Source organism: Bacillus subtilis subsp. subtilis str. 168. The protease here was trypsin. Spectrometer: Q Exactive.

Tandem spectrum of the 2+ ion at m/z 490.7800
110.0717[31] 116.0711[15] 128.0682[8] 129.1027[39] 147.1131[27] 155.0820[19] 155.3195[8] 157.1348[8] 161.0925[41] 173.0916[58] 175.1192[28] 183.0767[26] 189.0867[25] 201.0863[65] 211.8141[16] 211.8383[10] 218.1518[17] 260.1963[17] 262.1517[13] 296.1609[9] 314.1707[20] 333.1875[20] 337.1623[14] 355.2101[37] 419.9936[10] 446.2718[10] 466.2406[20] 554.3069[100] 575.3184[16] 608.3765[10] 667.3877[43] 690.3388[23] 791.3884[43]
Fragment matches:
- 147.11: y1 +K
- 218.15: y2 +A
- 355.21: y3 +H
- 554.31: y5 +AQ
- 667.39: y6 +L
- 201.09: b2 +EA
- 314.17: b3 +L
- 129.10: y1-H2O
- 466.24: y4-NH3
- 183.08: b2-H2O
- 296.16: b3-H2O
- 173.09: a2
- 337.16: int AQH
- 110.07: immonium H
Call: EALLAQHAK - almost certain
Explained intensity: 60% | Cleavages seen: 6 of 8 | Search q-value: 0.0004 | Protein match: Putative nucleotidase YqfW (yqfW, P54480) | Location: 65-73 | Order not fixed by the main ion series: E1-A2, A5-Q6